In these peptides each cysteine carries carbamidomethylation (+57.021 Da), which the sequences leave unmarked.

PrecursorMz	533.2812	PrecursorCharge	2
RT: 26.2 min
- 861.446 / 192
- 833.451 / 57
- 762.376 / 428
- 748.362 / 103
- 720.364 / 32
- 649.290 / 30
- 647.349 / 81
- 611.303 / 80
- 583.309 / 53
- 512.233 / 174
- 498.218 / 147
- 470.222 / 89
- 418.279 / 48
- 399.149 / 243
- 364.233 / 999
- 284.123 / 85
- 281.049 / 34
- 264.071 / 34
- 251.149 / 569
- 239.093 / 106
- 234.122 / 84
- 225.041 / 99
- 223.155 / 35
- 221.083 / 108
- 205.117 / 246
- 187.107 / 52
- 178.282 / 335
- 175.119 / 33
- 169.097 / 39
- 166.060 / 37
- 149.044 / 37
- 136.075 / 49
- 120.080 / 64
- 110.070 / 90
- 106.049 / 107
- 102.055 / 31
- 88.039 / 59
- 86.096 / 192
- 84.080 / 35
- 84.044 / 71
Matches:
- LHLPADDVVS [99%]
Mods: none | Elemental formula: C47H76N12O16 | Monoisotopic mass: 1064.5502 Da | Error: -2.2 ppm | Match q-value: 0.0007 | Source protein: Neurosecretory protein VGF (VGF, O15240) | Cleavage: one end was not made by the enzyme
Explained peaks: 106.049 = y1; 205.117 = y2; 251.149 = b2; 364.233 = b3; 647.349 = b6; 762.376 = b7; 861.446 = b8; 88.039 = y1-H2O; 187.107 = y2-H2O; 223.155 = a2; 833.451 = a8; 169.097 = int. PA; 284.123 = int. PAD; 399.149 = int. PADD; 498.218 = int. PADDV; 86.096 = imm L/I; 110.070 = imm H

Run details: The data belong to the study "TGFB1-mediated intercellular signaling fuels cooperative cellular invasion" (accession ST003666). Sample organism: Homo sapiens. Experimental condition: material: conditioned medium; strain: leader subpopulation. Proteins were digested with trypsin. Which instrument and fragmentation? Thermo Orbitrap Fusion Lumos Tribrid and HCD.